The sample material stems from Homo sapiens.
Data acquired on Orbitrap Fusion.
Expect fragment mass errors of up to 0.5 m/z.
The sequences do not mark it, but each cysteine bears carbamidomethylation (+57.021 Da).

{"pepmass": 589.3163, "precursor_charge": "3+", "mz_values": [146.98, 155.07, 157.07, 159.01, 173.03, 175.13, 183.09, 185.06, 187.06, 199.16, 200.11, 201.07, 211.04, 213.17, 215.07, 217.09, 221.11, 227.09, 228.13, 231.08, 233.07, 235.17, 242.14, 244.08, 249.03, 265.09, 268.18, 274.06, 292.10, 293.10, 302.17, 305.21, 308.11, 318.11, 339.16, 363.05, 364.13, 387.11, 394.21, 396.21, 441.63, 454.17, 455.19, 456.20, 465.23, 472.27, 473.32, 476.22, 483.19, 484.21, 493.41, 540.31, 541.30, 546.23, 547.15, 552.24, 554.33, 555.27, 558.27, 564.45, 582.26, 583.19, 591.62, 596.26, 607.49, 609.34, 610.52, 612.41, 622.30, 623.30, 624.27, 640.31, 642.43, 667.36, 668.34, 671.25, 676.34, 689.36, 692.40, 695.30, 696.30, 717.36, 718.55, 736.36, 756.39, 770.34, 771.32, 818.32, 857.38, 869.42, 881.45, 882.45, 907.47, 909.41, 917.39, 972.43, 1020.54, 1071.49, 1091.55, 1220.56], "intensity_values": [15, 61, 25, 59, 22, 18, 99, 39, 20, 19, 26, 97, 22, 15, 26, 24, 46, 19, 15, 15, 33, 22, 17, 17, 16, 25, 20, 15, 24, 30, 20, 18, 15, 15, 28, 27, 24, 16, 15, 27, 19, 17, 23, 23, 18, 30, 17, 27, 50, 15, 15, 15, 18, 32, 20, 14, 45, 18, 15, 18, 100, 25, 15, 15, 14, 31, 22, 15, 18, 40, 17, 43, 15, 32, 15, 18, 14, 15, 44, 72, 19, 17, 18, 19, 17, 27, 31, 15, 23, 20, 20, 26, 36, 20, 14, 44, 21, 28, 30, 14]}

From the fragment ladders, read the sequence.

With m/z 589.3163 and charge 3+, the precursor has a neutral mass of 1764.927 Da.

y ions in order from the C-terminus, measured from water plus a proton (19.018):
y? 155.07: +136.05 = a stretch that the mass alone does not identify
y? 302.17: +147.10 = F
y? 472.27: +170.10 = a gap consistent with A + V, or G + L/I
y? 609.34: +137.07 = H
y? 756.39: +147.05 = F
y? 857.38: +100.99 = T
y? 972.43: +115.05 = D
y? 1071.49: +99.06 = V
Step from the final y ion to the whole peptide (MH+): 694.44 = a stretch that the mass alone does not identify

From a start of one proton (1.007), the b ions read from the N-terminal end:
b? 396.21: +395.20 = a stretch that the mass alone does not identify
b? 483.19: +86.98 = S
b? 582.26: +99.07 = V
b? 695.30: +113.04 = L/I
b? 909.41: +214.11 = a gap consistent with D + V, or L/I + T

Partial sequence: <395.20>SVLVDTFH<170.10>F<136.05>. L = Leu or Ile.

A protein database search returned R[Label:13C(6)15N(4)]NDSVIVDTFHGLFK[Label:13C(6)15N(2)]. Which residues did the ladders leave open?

- R[Label:13C(6)15N(4)]ND: calculated 395.179, observed 395.20
- GL: calculated 170.106, observed 170.10
- K[Label:13C(6)15N(2)]: calculated 136.109, observed 136.05
Calculated mass 1764.928 Da; observed 1764.927 Da.

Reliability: confident
Peak assignments:
- y1, 155.07
- b4(2+), 242.14
- y2, 302.17
- b3, 396.21
- y4, 472.27
- b4, 483.19
- b4 iso1, 484.21
- b5, 582.26
- b5 iso1, 583.19
- y5, 609.34
- y11(2+), 642.43
- b12-H2O(2+) or a6, 667.36
- b12(2+), 676.34
- b6, 695.30
- b6 iso1, 696.30
- y6, 756.39
- y7, 857.38
- b8, 909.41
- y8, 972.43
- y9, 1071.49